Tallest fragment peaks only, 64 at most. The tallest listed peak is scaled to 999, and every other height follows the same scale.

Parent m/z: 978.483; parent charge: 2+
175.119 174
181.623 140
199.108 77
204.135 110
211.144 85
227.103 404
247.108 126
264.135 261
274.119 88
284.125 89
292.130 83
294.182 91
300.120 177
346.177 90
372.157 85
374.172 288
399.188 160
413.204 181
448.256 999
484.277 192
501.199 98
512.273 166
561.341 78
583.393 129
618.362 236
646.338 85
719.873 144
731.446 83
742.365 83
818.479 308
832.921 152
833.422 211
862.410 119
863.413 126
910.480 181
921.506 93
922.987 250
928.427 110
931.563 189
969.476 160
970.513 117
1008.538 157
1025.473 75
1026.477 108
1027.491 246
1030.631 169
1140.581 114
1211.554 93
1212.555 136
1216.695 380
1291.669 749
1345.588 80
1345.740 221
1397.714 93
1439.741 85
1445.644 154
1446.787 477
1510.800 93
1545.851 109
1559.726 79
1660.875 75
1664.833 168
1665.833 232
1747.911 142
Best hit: QYPEFPWSGVQTEIFK
ID confidence: good, 90%
PTMs: none; Formula: C94H130N20O26; Theoretical neutral mass: 1954.9465 Da; Bond coverage: 6 of 15; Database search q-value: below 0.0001; Protein match: Tubulin tyrosine ligase-like family, member 12 (Ttll12, G3HXU0); Protein's organism: Cricetulus griseus; Observed mass: 1954.951 Da; Order taken from the database: Q1-Y2, P3-E4, P6-W7, G9-I14, F15-K16
Annotated peaks:
175.119 174 n/a
181.623 140 n/a
199.108 77 n/a
204.135 110 n/a
211.144 85 n/a
227.103 404 n/a
247.108 126 n/a
264.135 261 a2
274.119 88 b2-H2O
284.125 89 n/a
292.130 83 b2
294.182 91 y2
300.120 177 n/a
346.177 90 n/a
372.157 85 b3-NH3
374.172 288 int(PEF)
399.188 160 n/a
413.204 181 n/a
448.256 999 n/a
484.277 192 n/a
501.199 98 b4-NH3
512.273 166 n/a
561.341 78 n/a
583.393 129 n/a
618.362 236 n/a
646.338 85 y11++
719.873 144 y12++
731.446 83 n/a
742.365 83 n/a
818.479 308 n/a
832.921 152 y14++
833.422 211 y14++ iso1
862.410 119 n/a
863.413 126 n/a
910.480 181 n/a
921.506 93 y8
922.987 250 n/a
928.427 110 n/a
931.563 189 n/a
969.476 160 parent-H2O++
970.513 117 n/a
1008.538 157 y9
1025.473 75 n/a
1026.477 108 n/a
1027.491 246 n/a
1030.631 169 n/a
1140.581 114 n/a
1211.554 93 n/a
1212.555 136 n/a
1216.695 380 n/a
1291.669 749 y11
1345.588 80 n/a
1345.740 221 n/a
1397.714 93 n/a
1439.741 85 n/a
1445.644 154 n/a
1446.787 477 n/a
1510.800 93 n/a
1545.851 109 n/a
1559.726 79 n/a
1660.875 75 n/a
1664.833 168 y14
1665.833 232 y14 iso1
1747.911 142 n/a

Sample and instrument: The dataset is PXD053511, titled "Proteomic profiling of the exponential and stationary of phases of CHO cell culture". Sample: Cricetulus griseus. A non-antibody-producing CHO-K1GS cell line was grown in shake flasks to compare the proteome of exponential and stationary growth phases. Cells were harvested at 96 h (exponential, n = 4 flasks) and at 168 h (stationary, n = 4 flasks) after seeding. The sample: strain: CHO-K1GS (non-antibody producing); material: cell pellet; medium: CD FortiCHO with 4 mM L-glutamine; treatment: cycloheximide before harvest; dose: 100 µg/ml for 5 min; time: 96 h (exponential phase). Digestion protease: trypsin. Fragmentation by HCD; spectra measured on Orbitrap Eclipse.